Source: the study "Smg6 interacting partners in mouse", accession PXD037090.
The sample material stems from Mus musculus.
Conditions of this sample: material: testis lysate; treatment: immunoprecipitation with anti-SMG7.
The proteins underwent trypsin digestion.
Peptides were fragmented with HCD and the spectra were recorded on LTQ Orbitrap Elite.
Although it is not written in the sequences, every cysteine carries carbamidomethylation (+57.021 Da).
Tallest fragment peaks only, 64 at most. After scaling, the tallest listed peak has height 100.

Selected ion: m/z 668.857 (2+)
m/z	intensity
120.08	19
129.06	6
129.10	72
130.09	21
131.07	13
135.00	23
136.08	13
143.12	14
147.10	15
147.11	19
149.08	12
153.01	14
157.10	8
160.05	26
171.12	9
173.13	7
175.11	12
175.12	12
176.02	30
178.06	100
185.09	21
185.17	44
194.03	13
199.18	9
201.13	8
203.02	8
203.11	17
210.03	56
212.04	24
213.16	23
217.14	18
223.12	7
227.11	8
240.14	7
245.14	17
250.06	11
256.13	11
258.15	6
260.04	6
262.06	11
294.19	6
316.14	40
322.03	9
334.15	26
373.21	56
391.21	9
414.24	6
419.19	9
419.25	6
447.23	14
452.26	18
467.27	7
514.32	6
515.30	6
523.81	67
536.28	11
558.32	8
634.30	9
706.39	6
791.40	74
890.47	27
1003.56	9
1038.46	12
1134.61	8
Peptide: TTMIVPSAYPEK (confidence 90%)
Matched intensity: 38%
Bond coverage: 7 of 11
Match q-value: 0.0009
From protein: Rho GTPase-activating protein 29 (Arhgap29, Q8CGF1)
Measured neutral mass: 1335.699 Da
Residues whose order the peaks leave open: P6-A8, P10-E11
Peak annotations: 147.11 -> y1; 373.21 -> y3; 536.28 -> y4; 791.40 -> y7; 890.47 -> y8; 1003.56 -> y9; 1134.61 -> y10; 203.11 -> b2; 334.15 -> b3; 447.23 -> b4; 129.10 -> y1-18; 130.09 -> y1-17; 258.15 -> y2-18; 185.09 -> b2-18; 316.14 -> b3-18; 175.11 -> a2; 256.13 -> int. PSA; 136.08 -> imm Y